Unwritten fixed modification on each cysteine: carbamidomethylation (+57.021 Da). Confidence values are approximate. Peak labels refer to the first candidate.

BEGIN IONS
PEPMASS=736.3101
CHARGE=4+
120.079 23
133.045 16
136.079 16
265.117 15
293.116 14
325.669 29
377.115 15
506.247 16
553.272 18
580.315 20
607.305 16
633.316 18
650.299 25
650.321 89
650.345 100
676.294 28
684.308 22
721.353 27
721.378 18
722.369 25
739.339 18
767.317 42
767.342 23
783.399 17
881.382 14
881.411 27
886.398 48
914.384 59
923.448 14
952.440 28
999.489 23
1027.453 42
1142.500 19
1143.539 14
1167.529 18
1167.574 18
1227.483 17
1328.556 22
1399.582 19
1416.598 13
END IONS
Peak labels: 120.08: F immonium, 133.05: C(cam) immonium, 136.08: Y immonium, 265.12: internal-YT, 325.67: y6^2, 377.12: internal-DTC, 506.25: b4, 553.27: y5, 607.31: b5, 633.32: y6-17, 650.32: y6, 721.35: y7, 722.37: y7 iso1, 767.32: b6, 881.38: y8, 886.40: a7, 914.38: b7, 952.44: y9, 999.49: a8, 1027.45: b8, 1142.50: b9, 1227.48: y11, 1328.56: y12, 1399.58: y13
Candidate peptides:
#1 RFSDTCFLDTDGQATCDACAPGYTGR, probability 0.99
Elemental formula: C120H180N36O45S3; Theoretical neutral mass: 2941.2065 Da; Share of listed intensity explained: 63%; Bonds covered: 14 of 25; Source protein: Basement membrane-specific heparan sulfate proteoglycan core protein (HSPG2, P98160); Measured neutral mass: 2941.211 Da; Residues the ladder does not order: R1-D4, T10-Q13, C16-D17, G22-R26

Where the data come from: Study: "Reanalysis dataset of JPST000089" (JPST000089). The sample under study is from Homo sapiens. The sample: strain: TIG-120; material: dermal fibroblast cells. Protease for the digest: trypsin. Data were collected on TripleTOF 5600.